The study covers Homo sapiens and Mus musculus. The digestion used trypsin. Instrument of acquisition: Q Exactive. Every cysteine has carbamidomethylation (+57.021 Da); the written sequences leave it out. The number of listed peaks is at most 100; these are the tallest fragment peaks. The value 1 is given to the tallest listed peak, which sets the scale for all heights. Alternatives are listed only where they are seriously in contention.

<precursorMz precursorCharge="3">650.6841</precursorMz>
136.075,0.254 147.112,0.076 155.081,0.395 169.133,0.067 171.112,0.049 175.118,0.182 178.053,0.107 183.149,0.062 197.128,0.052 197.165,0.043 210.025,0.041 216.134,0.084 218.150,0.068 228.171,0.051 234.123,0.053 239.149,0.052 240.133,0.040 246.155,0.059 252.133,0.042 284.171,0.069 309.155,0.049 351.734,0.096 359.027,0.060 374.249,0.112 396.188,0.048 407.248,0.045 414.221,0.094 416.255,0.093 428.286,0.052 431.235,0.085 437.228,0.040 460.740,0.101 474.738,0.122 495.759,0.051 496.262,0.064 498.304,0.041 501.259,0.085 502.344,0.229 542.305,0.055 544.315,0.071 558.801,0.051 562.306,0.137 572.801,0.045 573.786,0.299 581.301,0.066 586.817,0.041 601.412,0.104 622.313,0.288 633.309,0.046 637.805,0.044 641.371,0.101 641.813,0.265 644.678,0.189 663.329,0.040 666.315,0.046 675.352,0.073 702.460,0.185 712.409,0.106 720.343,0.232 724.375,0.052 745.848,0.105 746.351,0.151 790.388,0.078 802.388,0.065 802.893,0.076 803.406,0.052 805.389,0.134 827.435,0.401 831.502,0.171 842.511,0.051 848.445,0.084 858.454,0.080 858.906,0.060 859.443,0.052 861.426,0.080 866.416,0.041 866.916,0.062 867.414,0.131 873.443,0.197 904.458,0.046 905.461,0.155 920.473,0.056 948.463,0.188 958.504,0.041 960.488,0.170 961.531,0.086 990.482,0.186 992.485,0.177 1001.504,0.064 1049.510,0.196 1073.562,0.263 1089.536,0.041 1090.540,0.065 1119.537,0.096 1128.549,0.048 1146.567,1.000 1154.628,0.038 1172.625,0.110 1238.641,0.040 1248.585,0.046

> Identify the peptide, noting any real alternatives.
VRQASVADYEETVKKAR - 99%

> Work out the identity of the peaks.
175.118 is y1+, 246.155 is y2+, 374.249 is y3+, 502.344 is y4+, 601.412 is y5+, 702.460 is y6+, 351.734 is y6++, 831.502 is y7+, 416.255 is y7++, 562.306 is y9++, 1238.641 is y10+, 542.305 is b5+, 641.371 is b6+, 712.409 is b7+, 827.435 is b8+, 414.221 is b8++, 1119.537 is b10+, 1248.585 is b11+, 407.248 is y7-H2O++, 239.149 is b2-NH3+, 666.315 is b12-H2O++, 644.678 is precursor-H2O+++, 136.075 is imm. Y

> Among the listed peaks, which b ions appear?
b5, b6, b7, b8, b10 and b11.

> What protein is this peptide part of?
Alpha-aminoadipic semialdehyde dehydrogenase (ALDH7A1, P49419, Homo sapiens), residues 80 to 96.

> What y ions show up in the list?
y1, y2, y3, y4, y5, y6, y7, y9 and y10.